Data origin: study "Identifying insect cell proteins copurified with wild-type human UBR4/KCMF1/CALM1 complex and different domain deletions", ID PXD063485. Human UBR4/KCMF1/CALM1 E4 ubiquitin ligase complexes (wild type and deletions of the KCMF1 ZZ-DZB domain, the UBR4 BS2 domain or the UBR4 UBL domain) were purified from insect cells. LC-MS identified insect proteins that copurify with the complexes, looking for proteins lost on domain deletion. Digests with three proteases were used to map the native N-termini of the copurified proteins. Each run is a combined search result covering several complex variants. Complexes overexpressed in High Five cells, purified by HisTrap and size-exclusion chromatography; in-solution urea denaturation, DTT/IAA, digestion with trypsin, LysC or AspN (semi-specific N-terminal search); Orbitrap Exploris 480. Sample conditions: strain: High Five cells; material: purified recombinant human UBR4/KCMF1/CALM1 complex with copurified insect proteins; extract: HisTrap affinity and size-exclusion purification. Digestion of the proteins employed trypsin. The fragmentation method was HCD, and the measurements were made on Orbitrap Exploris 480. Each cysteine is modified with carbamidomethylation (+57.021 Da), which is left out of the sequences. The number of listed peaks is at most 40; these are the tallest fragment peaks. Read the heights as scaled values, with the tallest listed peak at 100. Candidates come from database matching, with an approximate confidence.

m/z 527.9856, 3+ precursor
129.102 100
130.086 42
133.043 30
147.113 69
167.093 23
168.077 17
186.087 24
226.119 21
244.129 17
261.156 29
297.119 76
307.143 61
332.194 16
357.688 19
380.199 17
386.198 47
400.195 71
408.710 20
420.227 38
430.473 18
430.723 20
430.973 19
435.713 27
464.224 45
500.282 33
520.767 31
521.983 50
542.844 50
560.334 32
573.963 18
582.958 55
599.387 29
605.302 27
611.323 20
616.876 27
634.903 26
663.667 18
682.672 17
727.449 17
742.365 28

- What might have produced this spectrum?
  QGQALTGRVLLLANK [99%]

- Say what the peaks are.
  129.10 y1-H2O | 297.12 b3-NH3 | 147.11 y1 | 521.98 precursor-H2O+++ | 542.84 y10++ | 130.09 y1-NH3 | 560.33 b11-H2O++ | 599.39 y11++ | 261.16 y2 | 616.88 b12-H2O++ | 634.90 y12++ | 186.09 b2 | 244.13 y2-NH3 | 727.45 y14++ | 168.08 b2-H2O | 332.19 y3

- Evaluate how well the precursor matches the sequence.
  The m/z should be 527.9860 in theory, so the error is -0.8 ppm.

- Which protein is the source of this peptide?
  type I protein arginine methyltransferase (LOC113494393, A0A7E5VJN9), residues 403 to 417.

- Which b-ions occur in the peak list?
  b2.